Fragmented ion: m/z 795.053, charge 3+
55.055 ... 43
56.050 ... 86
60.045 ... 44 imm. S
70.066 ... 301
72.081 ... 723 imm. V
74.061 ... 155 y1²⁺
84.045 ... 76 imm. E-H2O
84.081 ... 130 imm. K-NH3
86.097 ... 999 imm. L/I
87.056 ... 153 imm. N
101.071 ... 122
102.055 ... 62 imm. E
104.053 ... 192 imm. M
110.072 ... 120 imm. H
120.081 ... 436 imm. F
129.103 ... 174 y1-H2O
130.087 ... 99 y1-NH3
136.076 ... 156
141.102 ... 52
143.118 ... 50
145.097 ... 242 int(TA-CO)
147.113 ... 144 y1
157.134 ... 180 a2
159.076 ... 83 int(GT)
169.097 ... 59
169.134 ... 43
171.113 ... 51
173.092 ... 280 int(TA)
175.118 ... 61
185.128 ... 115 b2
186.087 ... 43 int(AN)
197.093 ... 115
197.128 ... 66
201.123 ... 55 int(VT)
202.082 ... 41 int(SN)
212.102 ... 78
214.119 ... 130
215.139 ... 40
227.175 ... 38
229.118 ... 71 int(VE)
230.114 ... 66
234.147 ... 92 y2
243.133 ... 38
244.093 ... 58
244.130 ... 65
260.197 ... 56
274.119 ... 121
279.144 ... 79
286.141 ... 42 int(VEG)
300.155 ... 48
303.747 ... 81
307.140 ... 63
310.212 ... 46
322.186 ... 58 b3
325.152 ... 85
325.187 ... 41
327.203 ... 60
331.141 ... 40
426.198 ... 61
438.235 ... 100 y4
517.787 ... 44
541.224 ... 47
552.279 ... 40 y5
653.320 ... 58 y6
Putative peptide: ALHGTTTANFSNMVEGVTNGFSK
Probability: 0.90
Next best: none found
Share of listed intensity explained: 66%
Cleavages seen: 7 of 22
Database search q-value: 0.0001
Protein match: Large ribosomal subunit protein uL6 (rplF, A0ABN9YWA8)
Position in protein: 63-85
Organism: Fructobacillus tropaeoli
Precursor neutral mass: 2382.137 Da
Order not shown by the fragments: A1-L2, G4-V17, G20-F21

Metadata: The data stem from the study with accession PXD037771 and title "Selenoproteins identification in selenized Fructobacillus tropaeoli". Sample: Fructobacillus tropaeoli. Cell-free extract separated by SEC (Superdex 200) with ICP-MS detection of Se; main peak collected, reduced (DTT), alkylated (iodoacetamide), trypsin digested on filter; nanoLC C18 90 min gradient, Q Exactive HF MS/MS. Experimental condition: strain: CRL 2034; material: cell-free extract; medium: MRSf; time: 24 h growth; extract: size-exclusion chromatography selenium peak fraction, trypsin digest. The proteins had been digested by trypsin. Precursors were fragmented using HCD; instrument: Q Exactive HF.